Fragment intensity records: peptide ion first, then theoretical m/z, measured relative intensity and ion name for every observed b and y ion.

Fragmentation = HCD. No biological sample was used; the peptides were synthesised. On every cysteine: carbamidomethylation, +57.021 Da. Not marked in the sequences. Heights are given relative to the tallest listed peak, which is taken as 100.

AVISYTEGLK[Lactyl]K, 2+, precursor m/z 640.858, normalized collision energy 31
```
- 147.113/100 = y1
- 171.113/60 = b2
- 284.197/14 = b3
- 323.692/3 = y5++
- 347.229/26 = y2
- 371.229/11 = b4
- 455.748/2 = y7++
- 460.313/4 = y3
- 517.334/27 = y4
- 534.292/1 = b5
- 555.806/4 = y9++
- 646.377/9 = y5
- 747.425/28 = y6
- 764.383/5 = b7
- 910.488/30 = y7
- 997.520/62 = y8
- 1110.604/28 = y9
- 1209.672/1 = y10
```

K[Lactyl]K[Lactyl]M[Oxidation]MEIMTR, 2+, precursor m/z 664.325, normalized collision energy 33
```
- 175.119/25 = y1
- 276.167/15 = y2
- 401.239/61 = b2
- 407.207/27 = y3
- 464.208/1 = y7++
- 520.291/26 = y4
- 548.275/14 = b3
- 564.267/6 = y8++
- 649.334/26 = y5
- 679.315/3 = b4
- 780.374/52 = y6
- 808.358/3 = b5
- 921.442/1 = b6
- 927.410/100 = y7
- 1127.526/30 = y8
```

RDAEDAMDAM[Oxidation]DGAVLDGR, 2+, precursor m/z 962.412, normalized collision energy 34
```
- 175.119/28 = y1
- 232.140/100 = y2
- 272.135/16 = b2
- 347.167/7 = y3
- 472.215/11 = b4
- 587.242/48 = b5
- 687.378/66 = y7
- 904.346/55 = b8
- 1020.478/8 = y10
- 1692.684/9 = b16
```

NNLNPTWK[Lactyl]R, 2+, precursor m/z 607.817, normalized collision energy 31
```
- 175.119/17 = y1
- 229.093/85 = b2
- 331.685/1 = y4++
- 342.177/34 = b3
- 375.235/7 = y2
- 380.211/12 = y5++
- 437.233/2 = y6++
- 456.220/6 = b4
- 520.762/1 = b8++
- 550.796/1 = y8++
- 561.314/9 = y3
- 654.321/1 = b6
- 662.362/8 = y4
- 759.415/100 = y5
- 840.400/1 = b7
- 873.458/58 = y6
- 986.542/22 = y7
```

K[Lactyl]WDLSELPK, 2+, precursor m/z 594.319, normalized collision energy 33
```
- 147.113/18 = y1
- 244.166/100 = y2
- 287.166/1 = y5++
- 308.160/2 = b4++
- 357.250/19 = y3
- 387.203/20 = b2
- 416.198/5 = b6++
- 486.292/4 = y4
- 502.230/28 = b3
- 573.324/17 = y5
- 615.314/4 = b4
- 686.408/18 = y6
- 801.435/71 = y7
- 831.388/5 = b6
- 944.472/2 = b7
- 987.515/34 = y8
```

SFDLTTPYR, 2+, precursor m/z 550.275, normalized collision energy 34
```
- 175.119/18 = y1
- 235.108/54 = b2
- 338.182/3 = y2
- 350.135/51 = b3
- 435.235/23 = y3
- 536.283/30 = y4
- 637.330/70 = y5
- 750.414/45 = y6
- 865.441/100 = y7
- 1012.510/2 = y8
```

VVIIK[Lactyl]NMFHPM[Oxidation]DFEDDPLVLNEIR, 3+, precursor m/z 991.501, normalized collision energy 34
```
- 175.119/30 = y1
- 199.144/77 = b2
- 288.203/23 = y2
- 312.228/25 = b3
- 417.246/9 = y3
- 531.289/13 = y4
- 644.373/28 = y5
- 743.441/18 = y6
- 909.933/9 = y15++
- 953.578/100 = y8
- 1068.605/16 = y9
- 1174.538/13 = y19++
- 1274.596/10 = y20++
- 1312.674/9 = y11
- 1331.138/7 = y21++
- 1387.680/11 = y22++
- 1459.743/7 = y12
- 1574.770/7 = y13
- 1818.858/11 = y15
```

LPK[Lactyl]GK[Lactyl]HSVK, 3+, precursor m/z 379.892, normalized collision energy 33
```
- 147.113/100 = y1
- 235.640/7 = y4++
- 246.181/26 = y2
- 333.213/46 = y3
- 364.208/10 = y6++
- 464.267/35 = y7++
- 470.272/36 = y4
- 512.793/61 = y8++
- 670.388/9 = y5
- 727.410/72 = y6
- 927.526/59 = y7
```

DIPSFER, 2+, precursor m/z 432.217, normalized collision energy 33
```
- 175.119/55 = y1
- 229.118/19 = b2
- 304.162/2 = y2
- 318.161/26 = y5++
- 451.230/18 = y3
- 538.262/68 = y4
- 635.315/100 = y5
```

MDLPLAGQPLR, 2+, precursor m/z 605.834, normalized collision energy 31
```
- 175.119/22 = y1
- 247.075/71 = b2
- 288.203/1 = y2
- 360.159/11 = b3
- 377.732/1 = y7++
- 385.256/23 = y3
- 426.259/69 = y8++
- 457.212/4 = b4
- 482.801/1 = y9++
- 513.314/4 = y4
- 570.336/43 = y5
- 641.373/62 = y6
- 754.457/28 = y7
- 826.413/2 = b8
- 851.510/100 = y8
- 964.594/6 = y9
- 1079.621/7 = y10
```

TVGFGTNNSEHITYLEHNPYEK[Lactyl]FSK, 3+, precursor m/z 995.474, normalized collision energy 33
```
- 147.113/33 = y1
- 201.123/56 = b2
- 234.145/29 = y2
- 258.145/67 = b3
- 381.213/16 = y3
- 581.329/27 = y4
- 710.372/15 = y5
- 970.488/100 = y7
- 989.489/14 = y15++
- 1054.010/14 = y16++
- 1084.531/42 = y8
- 1211.569/15 = y19++
- 1290.604/15 = y21++
- 1463.717/13 = y11
- 1626.780/20 = y12
```

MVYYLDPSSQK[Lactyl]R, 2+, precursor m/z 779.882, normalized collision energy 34
```
- 175.119/13 = y1
- 231.116/23 = b2
- 375.235/1 = y2
- 387.709/3 = y6++
- 394.180/16 = b3
- 503.294/2 = y3
- 557.243/2 = b4
- 590.326/2 = y4
- 677.358/3 = y5
- 774.410/100 = y6
- 889.437/20 = y7
- 1002.521/16 = y8
- 1165.585/11 = y9
- 1328.648/9 = y10
- 1427.717/1 = y11
```

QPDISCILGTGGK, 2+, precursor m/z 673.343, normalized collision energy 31
```
- 147.113/100 = y1
- 204.134/10 = y2
- 226.119/18 = b2
- 261.156/26 = y3
- 341.146/4 = b3
- 362.203/15 = y4
- 419.225/63 = y5
- 454.230/10 = b4
- 503.273/2 = y10++
- 532.309/37 = y6
- 701.292/1 = b6
- 805.424/16 = y8
- 814.376/3 = b7
- 892.456/60 = y9
- 927.460/3 = b8
- 1005.540/2 = y10
- 1085.530/3 = b10
- 1120.567/12 = y11
```

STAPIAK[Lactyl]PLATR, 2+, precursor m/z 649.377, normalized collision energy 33
```
- 175.119/11 = y1
- 189.087/4 = b2
- 260.124/2 = b3
- 276.167/3 = y2
- 347.204/4 = y3
- 357.177/16 = b4
- 379.232/2 = y6++
- 414.751/1 = y7++
- 460.288/2 = y4
- 470.261/2 = b5
- 471.293/3 = y8++
- 476.279/1 = b9++
- 519.819/58 = y9++
- 555.338/6 = y10++
- 557.341/86 = y5
- 757.457/33 = y6
- 828.494/100 = y7
- 941.578/27 = y8
- 1038.631/75 = y9
- 1109.668/10 = y10
```